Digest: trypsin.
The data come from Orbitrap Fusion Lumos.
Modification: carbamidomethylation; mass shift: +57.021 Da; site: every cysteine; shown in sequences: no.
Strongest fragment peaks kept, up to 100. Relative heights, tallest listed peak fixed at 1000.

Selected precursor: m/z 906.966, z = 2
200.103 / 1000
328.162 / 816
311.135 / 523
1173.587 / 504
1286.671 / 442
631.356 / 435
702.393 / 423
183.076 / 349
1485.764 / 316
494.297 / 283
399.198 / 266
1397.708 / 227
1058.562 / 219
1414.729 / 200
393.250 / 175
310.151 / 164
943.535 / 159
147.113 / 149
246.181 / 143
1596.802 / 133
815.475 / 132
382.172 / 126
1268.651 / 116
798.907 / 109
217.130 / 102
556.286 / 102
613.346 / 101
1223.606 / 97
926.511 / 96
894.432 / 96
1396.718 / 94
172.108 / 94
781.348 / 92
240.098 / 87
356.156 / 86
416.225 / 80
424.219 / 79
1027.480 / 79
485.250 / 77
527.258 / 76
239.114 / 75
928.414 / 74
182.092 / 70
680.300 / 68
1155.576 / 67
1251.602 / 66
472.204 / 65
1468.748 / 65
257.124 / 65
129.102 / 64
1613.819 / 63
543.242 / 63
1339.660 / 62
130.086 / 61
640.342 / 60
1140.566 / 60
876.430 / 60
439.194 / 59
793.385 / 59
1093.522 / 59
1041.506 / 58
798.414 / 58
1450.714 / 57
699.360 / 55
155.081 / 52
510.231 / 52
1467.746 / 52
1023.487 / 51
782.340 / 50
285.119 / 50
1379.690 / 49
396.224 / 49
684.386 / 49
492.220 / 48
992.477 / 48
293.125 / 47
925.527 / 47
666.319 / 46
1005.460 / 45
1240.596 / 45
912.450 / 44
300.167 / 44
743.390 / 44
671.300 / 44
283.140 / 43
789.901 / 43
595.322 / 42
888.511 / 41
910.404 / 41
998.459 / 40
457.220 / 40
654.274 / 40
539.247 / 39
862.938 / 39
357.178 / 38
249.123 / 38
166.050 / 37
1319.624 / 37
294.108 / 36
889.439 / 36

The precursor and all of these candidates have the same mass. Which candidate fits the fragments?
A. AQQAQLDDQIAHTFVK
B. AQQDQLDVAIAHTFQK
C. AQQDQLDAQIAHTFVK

A, which is AQQAQLDDQIAHTFVK. The b and y ions that match come to 22 for A, 6 for B and 15 for C.

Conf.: 99%
Peaks accounted for: [(147.113, "y_1"), (246.181, "y_2"), (393.250, "y_3"), (494.297, "y_4"), (631.356, "y_5"), (702.393, "y_6"), (815.475, "y_7"), (943.535, "y_8"), (1058.562, "y_9"), (1173.587, "y_10"), (1286.671, "y_11"), (1414.729, "y_12"), (1485.764, "y_13"), (743.390, "y_13++"), (1613.819, "y_14"), (200.103, "b_2"), (328.162, "b_3"), (399.198, "b_4"), (527.258, "b_5"), (640.342, "b_6"), (998.459, "b_9"), (1319.624, "b_12"), (129.102, "y_1-H2O"), (130.086, "y_1-NH3"), (613.346, "y_5-H2O"), (684.386, "y_6-H2O"), (925.527, "y_8-H2O"), (926.511, "y_8-NH3"), (1155.576, "y_10-H2O"), (1268.651, "y_11-H2O"), (1396.718, "y_12-H2O"), (1397.708, "y_12-NH3"), (699.360, "y_12-NH3++"), (1467.746, "y_13-H2O"), (1468.748, "y_13-NH3"), (1596.802, "y_14-NH3"), (798.414, "y_14-H2O++"), (798.907, "y_14-NH3++"), (862.938, "y_15-NH3++"), (182.092, "b_2-H2O"), (183.076, "b_2-NH3"), (310.151, "b_3-H2O"), (311.135, "b_3-NH3"), (382.172, "b_4-NH3"), (510.231, "b_5-NH3"), (1093.522, "b_10-H2O"), (172.108, "a_2"), (300.167, "a_3"), (239.114, "int HT"), (249.123, "int TF"), (257.124, "int QQ"), (357.178, "int QLD"), (457.220, "int AHTF"), (472.204, "int QLDD"), (485.250, "int HTFV")]